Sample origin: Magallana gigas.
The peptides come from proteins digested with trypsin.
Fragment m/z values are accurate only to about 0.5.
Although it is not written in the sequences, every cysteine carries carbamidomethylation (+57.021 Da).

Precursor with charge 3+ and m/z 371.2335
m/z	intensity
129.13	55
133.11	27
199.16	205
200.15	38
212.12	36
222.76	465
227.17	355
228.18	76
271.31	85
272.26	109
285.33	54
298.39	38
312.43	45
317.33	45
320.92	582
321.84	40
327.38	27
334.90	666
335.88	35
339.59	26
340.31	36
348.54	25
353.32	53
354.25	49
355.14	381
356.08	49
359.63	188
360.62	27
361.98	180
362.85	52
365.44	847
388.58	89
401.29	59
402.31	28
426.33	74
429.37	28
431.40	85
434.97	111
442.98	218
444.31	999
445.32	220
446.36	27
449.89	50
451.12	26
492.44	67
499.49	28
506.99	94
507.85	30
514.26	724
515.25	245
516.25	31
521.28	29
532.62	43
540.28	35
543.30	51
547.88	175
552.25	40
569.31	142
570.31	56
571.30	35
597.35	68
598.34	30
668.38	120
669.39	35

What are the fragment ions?
mz,ion
444.31,y4
222.76,y4²⁺
543.30,y5 +V
272.26,y5²⁺
442.98,y8²⁺ +PPF
506.99,y9²⁺ +K
569.31,b5
668.38,b6 +V
334.90,b6²⁺
365.44,precursor-H2O³⁺
445.32,y4 13C
570.31,b5 13C
669.39,b6 13C

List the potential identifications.
VKPPFVPTVK
ID confidence: 98%
Lower-ranked matches: -

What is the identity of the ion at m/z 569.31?
The ion b5 gives the peak at m/z 569.31; it corresponds to the first 5 residues (VKPPF), charge 1+.

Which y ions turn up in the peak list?
y4, y5, y8 and y9.